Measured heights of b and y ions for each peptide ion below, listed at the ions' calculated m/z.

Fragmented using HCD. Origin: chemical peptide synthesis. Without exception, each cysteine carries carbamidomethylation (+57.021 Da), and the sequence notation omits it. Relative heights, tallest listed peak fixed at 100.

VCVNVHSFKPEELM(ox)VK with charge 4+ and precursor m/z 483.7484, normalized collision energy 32
147.113; 31 <y1>
246.181; 16 <y2>
260.106; 76 <b2>
355.176; 3 <b6²⁺>
359.175; 4 <b3>
393.217; 13 <y3>
431.223; 93 <y7²⁺>
454.236; 20 <y11³⁺>
472.226; 1 <b8²⁺>
473.218; 22 <b4>
487.259; 11 <y12³⁺>
495.270; 17 <y8²⁺>
506.301; 15 <y4>
513.926; 4 <b13³⁺>
525.273; 21 <y13³⁺>
536.274; 1 <b9²⁺>
558.296; 55 <y14³⁺>
562.937; 2 <b14³⁺>
568.805; 2 <y9²⁺>
584.800; 1 <b10²⁺>
611.639; 87 <y15³⁺>
612.321; 93 <y10²⁺>
635.343; 27 <y5>
680.850; 76 <y11²⁺>
713.843; 2 <b12²⁺>
730.384; 22 <y12²⁺>
764.386; 22 <y6>
770.385; 4 <b13²⁺>
787.406; 69 <y13²⁺>
836.940; 9 <y14²⁺>
843.903; 3 <b14²⁺>
861.439; 100 <y7>
989.534; 8 <y8>
1136.602; 9 <y9>
1223.634; 9 <y10>
1360.693; 1 <y11>

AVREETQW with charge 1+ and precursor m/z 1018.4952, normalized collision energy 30
327.214; 54 <b3>
333.156; 19 <y2>
456.257; 26 <b4>
585.299; 100 <b5>
686.347; 27 <b6>
814.405; 99 <b7>

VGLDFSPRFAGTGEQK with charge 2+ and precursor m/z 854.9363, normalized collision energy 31
147.113; 28 <y1>
157.097; 11 <b2>
270.181; 11 <b3>
275.171; 39 <y2>
385.208; 28 <b4>
461.235; 17 <y4>
532.277; 11 <b5>
545.788; 6 <b10²⁺>
562.283; 6 <y5>
589.302; 11 <y11²⁺>
619.305; 28 <y6>
662.836; 100 <y12²⁺>
690.342; 6 <y7>
720.349; 28 <y13²⁺>
776.891; 33 <y14²⁺>
781.884; 11 <b15²⁺>
805.402; 61 <y15²⁺>
837.410; 22 <y8>
872.462; 6 <b8>
993.511; 6 <y9>
1090.564; 72 <y10>
1147.589; 11 <b11>
1177.596; 33 <y11>
1248.637; 11 <b12>
1305.659; 11 <b13>
1324.664; 17 <y12>
1434.701; 72 <b14>
1439.691; 17 <y13>
1562.760; 22 <b15>

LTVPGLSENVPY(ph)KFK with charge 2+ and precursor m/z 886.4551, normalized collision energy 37
147.113; 4 <y1>
215.139; 12 <b2>
294.181; 9 <y2>
422.276; 7 <y3>
596.276; 2 <y9²⁺>
652.818; 1 <y10²⁺>
665.306; 4 <y4>
681.329; 4 <y11²⁺>
729.855; 29 <y12²⁺>
762.359; 100 <y5>
779.389; 2 <y13²⁺>
861.427; 12 <y6>
975.470; 12 <y7>
1104.513; 4 <y8>
1191.545; 17 <y9>
1304.629; 3 <y10>
1361.650; 6 <y11>
1458.703; 11 <y12>

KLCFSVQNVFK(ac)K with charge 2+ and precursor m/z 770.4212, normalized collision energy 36
147.113; 25 <y1>
242.186; 13 <b2>
317.218; 100 <y2>
402.217; 12 <b3>
464.287; 65 <y3>
489.247; 11 <b8²⁺>
549.285; 8 <b4>
563.355; 18 <y4>
636.317; 10 <b5>
677.398; 18 <y5>
735.386; 20 <b6>
805.457; 14 <y6>
863.444; 23 <b7>
904.525; 13 <y7>
977.487; 24 <b8>
991.557; 31 <y8>
1076.556; 23 <b9>
1138.625; 23 <y9>
1223.624; 10 <b10>
1298.656; 29 <y10>
1411.740; 12 <y11>